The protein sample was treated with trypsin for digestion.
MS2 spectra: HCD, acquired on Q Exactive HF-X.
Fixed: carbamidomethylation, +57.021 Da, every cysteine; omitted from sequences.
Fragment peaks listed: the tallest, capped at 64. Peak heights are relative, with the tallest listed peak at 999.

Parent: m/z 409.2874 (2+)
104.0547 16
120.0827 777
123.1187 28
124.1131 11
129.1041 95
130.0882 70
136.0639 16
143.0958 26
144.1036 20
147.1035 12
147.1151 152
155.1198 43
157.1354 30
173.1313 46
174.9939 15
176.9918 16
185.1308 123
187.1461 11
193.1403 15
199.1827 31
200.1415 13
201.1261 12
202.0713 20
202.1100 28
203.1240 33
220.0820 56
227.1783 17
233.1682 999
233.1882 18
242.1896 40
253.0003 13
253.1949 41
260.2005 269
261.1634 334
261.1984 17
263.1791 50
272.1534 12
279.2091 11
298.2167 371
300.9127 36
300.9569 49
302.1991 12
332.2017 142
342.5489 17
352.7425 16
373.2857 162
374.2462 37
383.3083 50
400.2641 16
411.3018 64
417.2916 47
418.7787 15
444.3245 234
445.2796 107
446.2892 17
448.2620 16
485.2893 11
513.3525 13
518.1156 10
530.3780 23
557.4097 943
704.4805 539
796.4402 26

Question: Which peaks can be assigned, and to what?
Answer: 147.1151: y(1) +K, 260.2005: y(2) +L, 373.2857: y(3) +L, 444.3245: y(4) +A, 557.4097: y(5) +L, 279.2091: y(5)(2+), 704.4805: y(6) +F, 352.7425: y(6)(2+), 261.1634: b(2) +LF, 374.2462: b(3) +L, 129.1041: y(1)-H2O, 130.0882: y(1)-NH3, 242.1896: y(2)-H2O, 233.1682: a(2), 157.1354: int. LA-CO, 185.1308: int. LA, 199.1827: int. LL-CO, 227.1783: int. LL, 298.2167: int. LAL, 332.2017: int. FLA, 411.3018: int. LALL, 120.0827: imm. F

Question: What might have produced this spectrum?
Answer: LFLALLK, 99%

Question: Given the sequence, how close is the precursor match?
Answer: +15.8 ppm, based on a calculated m/z of 409.2809.